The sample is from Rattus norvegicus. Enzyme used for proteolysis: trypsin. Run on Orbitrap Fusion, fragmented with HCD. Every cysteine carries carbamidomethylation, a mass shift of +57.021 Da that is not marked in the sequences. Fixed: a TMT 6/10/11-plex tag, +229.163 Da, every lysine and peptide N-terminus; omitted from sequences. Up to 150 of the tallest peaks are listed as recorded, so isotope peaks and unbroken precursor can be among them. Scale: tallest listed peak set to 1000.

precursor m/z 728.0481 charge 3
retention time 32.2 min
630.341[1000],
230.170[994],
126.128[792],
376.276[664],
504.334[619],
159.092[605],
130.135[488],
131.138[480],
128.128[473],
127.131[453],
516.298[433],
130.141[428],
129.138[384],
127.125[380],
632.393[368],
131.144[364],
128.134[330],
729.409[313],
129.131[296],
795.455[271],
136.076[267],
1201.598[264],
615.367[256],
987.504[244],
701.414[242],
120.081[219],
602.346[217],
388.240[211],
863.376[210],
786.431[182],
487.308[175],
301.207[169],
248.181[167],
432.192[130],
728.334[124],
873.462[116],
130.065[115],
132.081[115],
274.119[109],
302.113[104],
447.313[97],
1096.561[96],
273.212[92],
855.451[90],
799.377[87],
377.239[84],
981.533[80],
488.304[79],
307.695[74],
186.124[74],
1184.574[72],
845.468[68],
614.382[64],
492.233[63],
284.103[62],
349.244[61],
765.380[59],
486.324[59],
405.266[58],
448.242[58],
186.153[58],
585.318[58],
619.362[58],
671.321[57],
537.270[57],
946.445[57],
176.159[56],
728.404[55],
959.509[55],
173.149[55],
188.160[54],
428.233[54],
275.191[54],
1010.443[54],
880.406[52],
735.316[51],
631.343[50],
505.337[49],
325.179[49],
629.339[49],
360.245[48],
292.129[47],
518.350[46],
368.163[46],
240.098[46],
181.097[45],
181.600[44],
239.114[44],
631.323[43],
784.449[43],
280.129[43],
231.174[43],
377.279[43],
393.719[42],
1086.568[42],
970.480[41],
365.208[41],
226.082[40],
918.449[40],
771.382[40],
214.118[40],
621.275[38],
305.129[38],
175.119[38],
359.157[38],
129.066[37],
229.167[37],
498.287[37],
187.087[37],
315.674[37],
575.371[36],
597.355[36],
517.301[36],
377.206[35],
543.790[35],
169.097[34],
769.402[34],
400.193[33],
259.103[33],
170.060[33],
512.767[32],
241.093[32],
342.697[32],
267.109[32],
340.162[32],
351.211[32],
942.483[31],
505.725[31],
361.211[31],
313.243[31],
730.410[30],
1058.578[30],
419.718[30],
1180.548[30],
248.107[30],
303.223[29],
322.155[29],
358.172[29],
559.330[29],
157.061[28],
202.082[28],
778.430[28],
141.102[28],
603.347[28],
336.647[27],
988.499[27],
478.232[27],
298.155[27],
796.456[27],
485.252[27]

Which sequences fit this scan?
ASQNVGSNVDWYQQK
Match probability: 99%

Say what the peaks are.
126.128 -> reporter ion | 127.125 -> reporter ion | 127.131 -> reporter ion | 128.128 -> reporter ion | 128.134 -> reporter ion | 129.131 -> reporter ion | 129.138 -> reporter ion | 130.135 -> reporter ion | 130.141 -> reporter ion | 131.138 -> reporter ion | 131.144 -> reporter ion | 136.076 -> Imm-Y | 159.092 -> Imm-W | 186.124 -> NV-CO internal | 202.082 -> SN internal | 214.118 -> NV internal | 230.170 -> tag ion | 231.174 -> tag ion M+1 | 241.093 -> GSN-H2O internal | 259.103 -> GSN internal | 273.212 -> a1 | 274.119 -> DW-CO internal | 292.129 -> YQ internal | 301.207 -> b1 | 302.113 -> DW internal | 358.172 -> NVGS internal | 360.245 -> a2 | 376.276 -> y1 | 377.279 -> y1 M+1 | 388.240 -> b2 | 486.324 -> y2-H2O | 487.308 -> y2-NH3 | 488.304 -> a3 | 498.287 -> b3-H2O | 504.334 -> y2 | 505.337 -> y2 M+1 | 516.298 -> b3 | 517.301 -> b3 M+1 | 602.346 -> a4 | 603.347 -> a4 M+1 | 614.382 -> y3-H2O | 615.367 -> y3-NH3 | 630.341 -> b4 | 631.343 -> b4 M+1 | 632.393 -> y3 | 769.402 -> b6-NH3 | 778.430 -> y4-NH3 | 786.431 -> b6 | 795.455 -> y4 | 796.456 -> y4 M+1 | 845.468 -> a7 | 855.451 -> b7-H2O | 873.462 -> b7 | 959.509 -> a8 | 970.480 -> b8-NH3 | 981.533 -> y5 | 987.504 -> b8 | 988.499 -> b8 M+1 | 1058.578 -> a9 | 1086.568 -> b9 | 1096.561 -> y6 | 1184.574 -> b10-NH3 | 1201.598 -> b10